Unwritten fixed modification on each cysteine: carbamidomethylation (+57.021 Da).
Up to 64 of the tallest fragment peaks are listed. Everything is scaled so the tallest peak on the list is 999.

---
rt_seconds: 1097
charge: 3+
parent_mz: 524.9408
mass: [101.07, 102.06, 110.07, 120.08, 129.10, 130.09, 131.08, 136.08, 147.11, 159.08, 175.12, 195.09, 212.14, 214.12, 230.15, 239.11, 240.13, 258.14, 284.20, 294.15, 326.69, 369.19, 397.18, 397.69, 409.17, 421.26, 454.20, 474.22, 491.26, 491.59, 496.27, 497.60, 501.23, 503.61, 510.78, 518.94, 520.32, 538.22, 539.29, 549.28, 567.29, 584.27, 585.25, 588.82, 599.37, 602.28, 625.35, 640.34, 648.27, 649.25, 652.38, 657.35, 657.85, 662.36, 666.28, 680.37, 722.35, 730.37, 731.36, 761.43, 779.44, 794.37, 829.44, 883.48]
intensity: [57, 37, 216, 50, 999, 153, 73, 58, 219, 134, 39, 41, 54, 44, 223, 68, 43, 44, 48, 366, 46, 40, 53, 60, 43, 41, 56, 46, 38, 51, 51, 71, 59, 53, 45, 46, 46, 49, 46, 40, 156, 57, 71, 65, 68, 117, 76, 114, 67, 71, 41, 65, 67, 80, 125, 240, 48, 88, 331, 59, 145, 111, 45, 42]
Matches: {"TGTHGLLVKQEDM(ox)K": 0.99}
Modifications: oxidation on M13
Calculated monoisotopic mass: 1571.7977 Da
Error: +1.8 ppm
Explained intensity: 81%
Cleavages seen: 13 of 13
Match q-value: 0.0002
Measured neutral mass: 1571.801 Da
Order not shown by the fragments: none
Assignments: imm. Q 101.07, imm. E 102.06, imm. H 110.07, y1-H2O 129.10, y1-NH3 130.09, a2 131.08, y1 147.11, b2 159.08, internal HG 195.09, y2-CH4SO 230.15, internal TH 239.11, internal GLL 284.20, y2 294.15, a4 369.19, b4 397.18, y6²⁺ 397.69, y3 409.17, internal HGLL 421.26, b5 454.20, y4-CH4SO 474.22, y13³⁺ 491.26, y13³⁺+i 491.59, internal KQED 501.23, p-CH4SO³⁺ 503.61, p-H2O³⁺ 518.94, y4 538.22, a6 539.29, b6-H2O 549.28, b6 567.29, y10²⁺ 588.82, y5-CH4SO 602.28, y11-CH4SO²⁺ 625.35, b12²⁺ 640.34, y5-H2O 648.27, y5-NH3 649.25, a7 652.38, y11²⁺ 657.35, y11²⁺+i 657.85, b7-H2O 662.36, y5 666.28, b7 680.37, y6-CH4SO 730.37, b8-H2O 761.43, b8 779.44, y6 794.37, y7-CH4SO 829.44

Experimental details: The study's record names Homo sapiens and Mycobacterium tuberculosis H37Rv. Sample details: material: exhaled breath condensate; extract: total protein, trypsin digest. The digestion used trypsin. Data acquired on Q Exactive HF-X.